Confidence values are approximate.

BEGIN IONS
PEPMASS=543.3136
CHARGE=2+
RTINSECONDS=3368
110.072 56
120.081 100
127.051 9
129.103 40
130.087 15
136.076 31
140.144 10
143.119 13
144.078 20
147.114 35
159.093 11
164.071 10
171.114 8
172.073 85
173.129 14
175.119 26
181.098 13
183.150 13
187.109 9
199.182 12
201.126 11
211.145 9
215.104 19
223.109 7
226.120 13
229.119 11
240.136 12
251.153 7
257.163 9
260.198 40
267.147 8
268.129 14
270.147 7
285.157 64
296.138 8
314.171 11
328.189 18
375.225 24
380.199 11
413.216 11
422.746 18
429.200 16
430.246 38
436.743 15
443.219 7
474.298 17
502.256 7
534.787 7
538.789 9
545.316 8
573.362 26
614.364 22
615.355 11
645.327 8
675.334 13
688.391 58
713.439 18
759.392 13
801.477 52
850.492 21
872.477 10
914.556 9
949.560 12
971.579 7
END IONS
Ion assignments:
  147.11 y1+
  260.20 y2+
  375.23 y3+
  474.30 y4+
  573.36 y5+
  688.39 y6+
  801.48 y7+
  914.56 y8+
  971.58 y9+
  172.07 b2+
  285.16 b3+
  129.10 y1-H2O+
  130.09 y1-NH3+
  267.15 b3-H2O+
  268.13 b3-NH3+
  144.08 a2+
  257.16 a3+
  314.17 int. DVV
  328.19 int. IDV
  429.20 int. DVVD
Proposed sequence: NGLIDVVDLK
How sure: very strong
Next best: none in contention
Calculated monoisotopic mass: 1084.6128 Da
Bond coverage: 9 of 9
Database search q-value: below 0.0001
Neutral mass: 1084.613 Da
Residues whose order the peaks leave open: none

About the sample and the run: The proteins were cleaved with trypsin. Precursor fragmentation: HCD.